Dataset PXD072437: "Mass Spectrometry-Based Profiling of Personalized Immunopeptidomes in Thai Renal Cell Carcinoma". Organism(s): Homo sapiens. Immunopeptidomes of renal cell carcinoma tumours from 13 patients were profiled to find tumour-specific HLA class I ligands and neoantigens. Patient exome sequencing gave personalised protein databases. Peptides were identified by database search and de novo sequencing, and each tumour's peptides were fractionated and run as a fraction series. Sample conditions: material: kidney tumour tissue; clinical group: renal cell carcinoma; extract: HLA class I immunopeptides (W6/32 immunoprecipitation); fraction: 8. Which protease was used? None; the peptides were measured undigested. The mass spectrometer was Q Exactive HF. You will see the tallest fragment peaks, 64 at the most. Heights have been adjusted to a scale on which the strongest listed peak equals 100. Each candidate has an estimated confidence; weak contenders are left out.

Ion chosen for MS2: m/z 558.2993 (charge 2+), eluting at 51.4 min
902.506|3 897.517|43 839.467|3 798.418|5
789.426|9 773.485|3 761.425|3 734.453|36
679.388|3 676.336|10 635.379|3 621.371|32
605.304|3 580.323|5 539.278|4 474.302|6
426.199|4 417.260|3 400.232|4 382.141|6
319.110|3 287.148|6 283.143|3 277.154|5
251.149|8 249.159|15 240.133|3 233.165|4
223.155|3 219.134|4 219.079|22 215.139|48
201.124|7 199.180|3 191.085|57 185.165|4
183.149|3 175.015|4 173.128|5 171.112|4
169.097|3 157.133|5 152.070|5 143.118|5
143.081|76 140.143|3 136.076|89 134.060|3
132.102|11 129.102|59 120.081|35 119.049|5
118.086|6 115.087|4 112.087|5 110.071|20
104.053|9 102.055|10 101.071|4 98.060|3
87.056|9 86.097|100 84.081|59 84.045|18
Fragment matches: 118.086 = y1 +V, 219.134 = y2 +T, 474.302 = y4 +RV, 621.371 = y5 +F, 734.453 = y6 +L, 897.517 = y7 +Y, 219.079 = b2 +SM, 382.141 = b3 +Y, 201.124 = y2-H2O, 191.085 = a2, 249.159 = YL-CO internal, 277.154 = YL internal, 417.260 = LFR internal, 580.323 = YLFR internal, 86.097 = imm. L/I, 104.053 = imm. M, 112.087 = imm. R-NH3, 120.081 = imm. F, 136.076 = imm. Y
Peptide: SMYLFRVTV
Match probability: 99%
Mods: none | Formula: C52H82N12O13S | Calculated monoisotopic mass: 1114.5845 Da | Precursor error: -0.4 ppm | Backbone bonds with an ion: 6 of 8 | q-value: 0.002 | Organism: Homo sapiens | Order not fixed by the main ion series: S1-M2, R6-V7